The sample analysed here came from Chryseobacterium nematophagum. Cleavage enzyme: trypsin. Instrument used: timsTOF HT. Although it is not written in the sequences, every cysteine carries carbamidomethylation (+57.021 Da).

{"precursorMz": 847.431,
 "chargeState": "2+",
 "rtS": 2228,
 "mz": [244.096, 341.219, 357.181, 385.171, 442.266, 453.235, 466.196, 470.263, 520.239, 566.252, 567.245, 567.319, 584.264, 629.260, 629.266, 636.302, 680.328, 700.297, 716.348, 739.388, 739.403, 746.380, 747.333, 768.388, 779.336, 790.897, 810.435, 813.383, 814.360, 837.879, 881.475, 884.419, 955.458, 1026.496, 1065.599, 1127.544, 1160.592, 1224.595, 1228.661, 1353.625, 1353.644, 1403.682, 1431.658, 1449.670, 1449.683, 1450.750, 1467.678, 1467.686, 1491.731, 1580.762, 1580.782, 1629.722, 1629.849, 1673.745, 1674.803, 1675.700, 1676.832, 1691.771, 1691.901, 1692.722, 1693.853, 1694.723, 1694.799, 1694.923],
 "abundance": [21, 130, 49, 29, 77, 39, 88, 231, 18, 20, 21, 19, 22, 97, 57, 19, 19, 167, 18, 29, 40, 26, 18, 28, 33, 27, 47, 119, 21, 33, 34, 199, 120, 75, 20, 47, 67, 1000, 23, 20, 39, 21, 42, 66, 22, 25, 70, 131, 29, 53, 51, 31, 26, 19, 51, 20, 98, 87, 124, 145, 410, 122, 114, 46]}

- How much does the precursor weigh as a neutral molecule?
  The m/z less the proton mass (1.00728), all multiplied by 2, is 1692.847 Da.

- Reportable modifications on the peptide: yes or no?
  Yes. To be listed: oxidation on M14.

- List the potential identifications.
  IINEPTAAALAYGM[Oxidation]DK
How sure: 99%

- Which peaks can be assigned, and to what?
  341.219 [b3+], 357.181 [int(INE)], 442.266 [a4+], 453.235 [b4-NH3+], 466.196 [y4+], 470.263 [b4+], 567.319 [b5+], 629.260 [y5+], 636.302 [y6-CH4SO+], 700.297 [y6+], 739.403 [b7+], 790.897 [y15++], 810.435 [b8+], 813.383 [y7+], 881.475 [b9+], 884.419 [y8+], 955.458 [y9+], 1026.496 [y10+], 1065.599 [b11+], 1127.544 [y11+], 1160.592 [y12-CH4SO+], 1224.595 [y12+], 1228.661 [b12+], 1353.644 [y13+], 1403.682 [y14-CH4SO+], 1449.670 [y14-H2O+], 1467.678 [y14+], 1580.762 [y15+], 1693.853 [precursor+]